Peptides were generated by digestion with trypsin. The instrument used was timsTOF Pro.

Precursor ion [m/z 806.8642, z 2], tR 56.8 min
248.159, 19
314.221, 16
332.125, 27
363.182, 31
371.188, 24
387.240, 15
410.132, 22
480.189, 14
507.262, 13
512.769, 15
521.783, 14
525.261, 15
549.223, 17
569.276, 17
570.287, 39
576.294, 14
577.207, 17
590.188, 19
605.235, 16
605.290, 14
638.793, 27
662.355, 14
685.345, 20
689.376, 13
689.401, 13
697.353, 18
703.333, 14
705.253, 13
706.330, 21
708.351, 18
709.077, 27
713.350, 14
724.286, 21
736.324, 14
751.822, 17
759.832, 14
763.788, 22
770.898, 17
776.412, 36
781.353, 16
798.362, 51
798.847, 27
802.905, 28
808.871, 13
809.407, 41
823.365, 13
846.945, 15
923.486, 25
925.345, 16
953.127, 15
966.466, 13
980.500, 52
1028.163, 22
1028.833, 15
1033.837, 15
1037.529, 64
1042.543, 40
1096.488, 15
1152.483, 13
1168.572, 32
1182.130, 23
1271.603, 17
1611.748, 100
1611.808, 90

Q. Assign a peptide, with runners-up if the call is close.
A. SNQDMGGFSLNVDTK, confident, 99%

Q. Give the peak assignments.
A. y2 248.159, y3 363.182, y5 576.294, y6 689.376, y7 776.412, y8 923.486, y9 980.500, y10 1037.529, y11 1168.572, y13++ 706.330, precursor-NH3++ 798.362

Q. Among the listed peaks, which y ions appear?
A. y2, y3, y5, y6, y7, y8, y9, y10, y11 and y13.